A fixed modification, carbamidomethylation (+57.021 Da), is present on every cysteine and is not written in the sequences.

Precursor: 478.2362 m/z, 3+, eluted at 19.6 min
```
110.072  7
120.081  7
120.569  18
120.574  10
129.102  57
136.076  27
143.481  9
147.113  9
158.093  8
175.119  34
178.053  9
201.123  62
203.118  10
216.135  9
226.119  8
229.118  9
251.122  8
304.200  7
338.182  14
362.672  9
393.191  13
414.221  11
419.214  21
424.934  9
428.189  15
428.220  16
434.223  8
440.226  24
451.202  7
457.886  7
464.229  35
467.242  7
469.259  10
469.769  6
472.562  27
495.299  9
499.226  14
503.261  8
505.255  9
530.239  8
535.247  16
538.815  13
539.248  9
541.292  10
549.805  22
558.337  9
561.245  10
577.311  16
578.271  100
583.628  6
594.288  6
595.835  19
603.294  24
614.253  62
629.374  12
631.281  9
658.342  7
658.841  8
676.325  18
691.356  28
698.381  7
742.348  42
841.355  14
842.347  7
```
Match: (+42.01)-RNDADKINAMSR, 85%
Modified residues: acetylation on the N-terminus | Formula: C56H97N21O21S | Theoretical neutral mass: 1431.6889 Da | Backbone bonds with an ion: 8 of 11 | Protein match: Condensin complex subunit capg-1 (capg-1, G5EFJ4) | Organism: Caenorhabditis elegans | Measured neutral mass: 1431.687 Da | Residues the ladder does not order: R1-D3, M10-S11
Fragment assignments:
175.12 → y1+
393.19 → y3+
464.23 → y4+
578.27 → y5+
691.36 → y6+
503.26 → y9++
428.19 → b3+
499.23 → b4+
614.25 → b5+
742.35 → b6+
428.22 → b7++
158.09 → y1-NH3+
561.25 → y5-NH3+
362.67 → b6-H2O++
419.21 → b7-H2O++
472.56 → precursor-NH3+++

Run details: Organism(s): Caenorhabditis elegans. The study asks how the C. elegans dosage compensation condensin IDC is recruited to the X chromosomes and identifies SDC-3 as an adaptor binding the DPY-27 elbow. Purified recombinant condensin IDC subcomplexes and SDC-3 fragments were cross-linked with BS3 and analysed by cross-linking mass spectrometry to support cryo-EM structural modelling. The sample: treatment: BS3 cross-linking; dose: 0.5 mM BS3; extract: in-gel trypsin digest of cross-linked bands. Proteolytic enzyme: trypsin. Instrument for these spectra: Orbitrap Ascend.